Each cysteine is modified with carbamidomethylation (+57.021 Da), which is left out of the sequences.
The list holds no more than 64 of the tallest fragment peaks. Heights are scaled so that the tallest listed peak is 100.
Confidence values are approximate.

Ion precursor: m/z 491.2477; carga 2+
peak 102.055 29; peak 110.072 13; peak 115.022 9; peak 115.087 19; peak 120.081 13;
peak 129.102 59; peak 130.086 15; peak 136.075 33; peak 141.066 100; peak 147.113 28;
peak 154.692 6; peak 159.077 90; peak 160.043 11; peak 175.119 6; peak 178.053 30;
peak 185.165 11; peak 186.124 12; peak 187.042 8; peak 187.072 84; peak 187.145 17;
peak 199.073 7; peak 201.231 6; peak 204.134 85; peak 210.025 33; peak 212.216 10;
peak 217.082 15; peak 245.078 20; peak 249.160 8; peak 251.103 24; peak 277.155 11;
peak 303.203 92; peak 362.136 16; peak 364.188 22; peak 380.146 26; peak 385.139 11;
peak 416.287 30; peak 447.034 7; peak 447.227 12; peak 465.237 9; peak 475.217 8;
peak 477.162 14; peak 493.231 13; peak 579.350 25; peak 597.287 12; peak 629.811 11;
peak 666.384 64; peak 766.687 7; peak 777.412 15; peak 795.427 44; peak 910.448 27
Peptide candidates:
1. ADESYIVGK [uncertain, 50%]
2. ADESYLVGK [uncertain, 50%]
Mass alone cannot separate the I and L versions.
Observed mass: 980.481 Da
Marked peaks, taking the likeliest candidate: y3 (303.203), a2 (159.077), y2 (204.134), b2 (187.072), y6 (666.384), y1-18 (129.102), y7 (795.427), imm(Y) (136.075), y4 (416.287), imm(E) (102.055), y1 (147.113), y8 (910.448), int. ESY (380.146), y5 (579.350), int. SY (251.103), int. SYI (364.188), int. DE (245.078), int. ESY-18 (362.136), y7-18 (777.412), int. ES (217.082), y1-17 (130.086), int. ESYI (493.231), y2-18 (186.124), int. YI (277.155), b4-18 (385.139), int. YI-28 (249.160), int. ES-18 (199.073)

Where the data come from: The enzyme used for digestion was trypsin. How were the spectra acquired? On Q Exactive, using HCD.